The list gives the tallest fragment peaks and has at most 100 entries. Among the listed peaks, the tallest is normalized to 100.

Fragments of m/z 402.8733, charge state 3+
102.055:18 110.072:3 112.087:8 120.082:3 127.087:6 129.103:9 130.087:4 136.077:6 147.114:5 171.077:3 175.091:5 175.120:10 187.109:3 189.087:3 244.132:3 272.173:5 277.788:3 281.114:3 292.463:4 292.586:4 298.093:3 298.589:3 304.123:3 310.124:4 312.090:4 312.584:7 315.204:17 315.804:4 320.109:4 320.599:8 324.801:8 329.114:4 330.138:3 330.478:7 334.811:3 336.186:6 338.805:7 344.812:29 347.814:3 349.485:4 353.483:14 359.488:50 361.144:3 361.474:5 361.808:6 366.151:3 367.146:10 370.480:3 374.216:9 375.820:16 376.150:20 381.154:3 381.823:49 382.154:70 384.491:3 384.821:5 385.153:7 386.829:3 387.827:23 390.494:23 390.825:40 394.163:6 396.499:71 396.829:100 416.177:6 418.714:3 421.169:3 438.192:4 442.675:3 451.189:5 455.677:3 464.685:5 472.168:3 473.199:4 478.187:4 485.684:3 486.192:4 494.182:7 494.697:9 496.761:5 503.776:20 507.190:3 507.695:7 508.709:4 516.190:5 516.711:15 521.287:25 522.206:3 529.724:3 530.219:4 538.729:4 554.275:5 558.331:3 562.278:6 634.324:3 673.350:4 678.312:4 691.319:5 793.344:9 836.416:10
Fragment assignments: 129.103 is y1-H2O | 130.087 is y1-NH3 | 136.077 is Y immonium | 147.114 is y1 | 187.109 is a2 | 244.132 is a3 | 315.204 is y3 | 418.714 is y7++ | 438.192 is b8-NH3++ | 496.761 is y9++ | 554.275 is y10++ | 558.331 is y5 | 673.350 is y6 | 836.416 is y7
Possible sequences:
1) VDGVYDKDPAK - 90%
Modified residues: none
Formula: C53H83N13O19
Calculated mass: 1205.5928 Da
Precursor error: +4.3 ppm
Explained intensity: 8%
Cleavages seen: 7 of 10

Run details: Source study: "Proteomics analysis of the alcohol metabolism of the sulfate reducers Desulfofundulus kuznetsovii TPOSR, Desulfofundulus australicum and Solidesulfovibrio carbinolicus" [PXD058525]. The sample: material: cells; genotype: wild type; treatment: electron donor: methanol; dose: 20 mM; medium: sulfate basal medium with cobalt and vitamin B12; time: mid-exponential phase. The proteins were cleaved with trypsin. Acquisition: HCD on Orbitrap Exploris 480.